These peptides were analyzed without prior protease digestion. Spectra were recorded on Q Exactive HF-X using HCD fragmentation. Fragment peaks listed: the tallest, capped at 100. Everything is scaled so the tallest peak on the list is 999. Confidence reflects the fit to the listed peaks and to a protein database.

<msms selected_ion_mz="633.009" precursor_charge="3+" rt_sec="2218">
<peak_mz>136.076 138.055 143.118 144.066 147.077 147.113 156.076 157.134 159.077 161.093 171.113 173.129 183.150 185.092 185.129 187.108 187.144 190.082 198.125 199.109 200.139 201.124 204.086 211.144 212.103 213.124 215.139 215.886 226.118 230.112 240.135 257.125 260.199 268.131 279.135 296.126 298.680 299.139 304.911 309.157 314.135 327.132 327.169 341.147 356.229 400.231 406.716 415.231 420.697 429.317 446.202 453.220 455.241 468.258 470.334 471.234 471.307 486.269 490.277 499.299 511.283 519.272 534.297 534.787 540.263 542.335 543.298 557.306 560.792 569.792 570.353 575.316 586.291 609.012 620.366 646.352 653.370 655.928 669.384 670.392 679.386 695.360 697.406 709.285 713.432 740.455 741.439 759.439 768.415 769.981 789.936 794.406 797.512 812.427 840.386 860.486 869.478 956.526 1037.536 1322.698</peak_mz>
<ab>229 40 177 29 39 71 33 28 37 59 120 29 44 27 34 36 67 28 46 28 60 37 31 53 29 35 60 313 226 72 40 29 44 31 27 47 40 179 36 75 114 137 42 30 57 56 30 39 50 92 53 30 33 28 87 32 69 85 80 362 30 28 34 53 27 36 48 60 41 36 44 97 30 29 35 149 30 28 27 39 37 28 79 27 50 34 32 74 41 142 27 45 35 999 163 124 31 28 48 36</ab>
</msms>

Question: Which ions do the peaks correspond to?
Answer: 161.09 is y2; 575.32 is y6; 646.35 is y7; 759.44 is y8; 860.49 is y9; 543.30 is y11^2; 400.23 is b4; 499.30 is b5; 298.68 is b6^2; 697.41 is b7; 812.43 is b8; 406.72 is b8^2; 455.24 is b9^2; 1037.54 is b10; 519.27 is b10^2; 569.79 is b11^2; 1322.70 is b13; 789.94 is b15^2; 557.31 is y6-H2O; 486.27 is y10-NH3^2; 534.30 is y11-H2O^2; 534.79 is y11-NH3^2; 679.39 is b7-H2O; 794.41 is b8-H2O; 560.79 is b11-H2O^2; 471.31 is a5; 212.10 is int(TGA-H2O); 230.11 is int(TGA); 296.13 is int(PTD-H2O); 309.16 is int(PQT-H2O); 314.14 is int(PTD); 327.17 is int(PQT); 341.15 is int(DPQ); 415.23 is int(KQTG)

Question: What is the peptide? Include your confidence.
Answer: GSRVVPTDPQTLAKQTGAA
Reliability: 99%
Alternative assignments: none

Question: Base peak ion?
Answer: mz=812.427; ion=b8; description=the first 8 residues (GSRVVPTD), charge 1+

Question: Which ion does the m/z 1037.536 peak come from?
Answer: The identity of the m/z 1037.536 peak is b10: the first 10 residues (GSRVVPTDPQ), charge 1+.

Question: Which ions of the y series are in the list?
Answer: y2, y6, y7, y8, y9 and y11.